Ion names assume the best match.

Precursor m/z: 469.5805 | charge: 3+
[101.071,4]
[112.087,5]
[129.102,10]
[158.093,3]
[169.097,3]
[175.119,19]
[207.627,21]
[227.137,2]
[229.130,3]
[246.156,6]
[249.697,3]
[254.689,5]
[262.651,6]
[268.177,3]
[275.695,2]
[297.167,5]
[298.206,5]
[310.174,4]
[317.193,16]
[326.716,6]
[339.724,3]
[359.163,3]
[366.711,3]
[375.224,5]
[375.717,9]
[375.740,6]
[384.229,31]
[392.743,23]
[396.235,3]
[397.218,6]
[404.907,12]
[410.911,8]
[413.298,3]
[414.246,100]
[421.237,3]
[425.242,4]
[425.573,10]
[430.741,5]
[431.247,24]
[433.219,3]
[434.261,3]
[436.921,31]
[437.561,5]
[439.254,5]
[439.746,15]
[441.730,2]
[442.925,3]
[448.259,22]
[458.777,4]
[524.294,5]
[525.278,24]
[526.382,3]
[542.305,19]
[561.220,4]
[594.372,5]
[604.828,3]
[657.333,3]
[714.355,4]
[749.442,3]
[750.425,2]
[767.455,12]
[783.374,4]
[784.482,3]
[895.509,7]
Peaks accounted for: 414.246 y4 | 436.921 precursor-H3PO4³⁺ | 384.229 b7-H3PO4²⁺ | 525.278 y5-NH3 | 448.259 b8-H3PO4²⁺ | 207.627 y4²⁺ | 175.119 y1 | 542.305 y5 | 317.193 y3 | 767.455 b7-H3PO4 | 895.509 b8-H3PO4 | 246.156 y2 | 326.716 b6-H3PO4²⁺ | 397.218 y4-NH3 | 254.689 b4-H2O²⁺ | 298.206 b5-H3PO4²⁺ | 112.087 immonium R-NH3 | 101.071 immonium Q | 714.355 y7 | 783.374 y8-H3PO4 | 413.298 b3 | 268.177 b2-NH3 | 158.093 y1-NH3 | 229.130 y2-NH3 | 433.219 b7²⁺ | 657.333 y6 | 526.382 b4 | 169.097 internal PA | 396.235 y4-H2O
Plausible peptides:
- KRKLS(ph)GDQPAAR - 99%
PTMs: phosphorylation on S5
Elemental formula: C55H100N21O20P
Theoretical neutral mass: 1405.7191 Da
Precursor error: +0.4 ppm
Share of listed intensity explained: 64%
Protein: Treacle protein (TCOF1, Q13428)
Protein positions: 1346-1357
Precursor neutral mass: 1405.720 Da

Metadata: The sample derives from Homo sapiens. Conditions of this sample: material: cultured cells (cell line). Acquired on Q Exactive HF.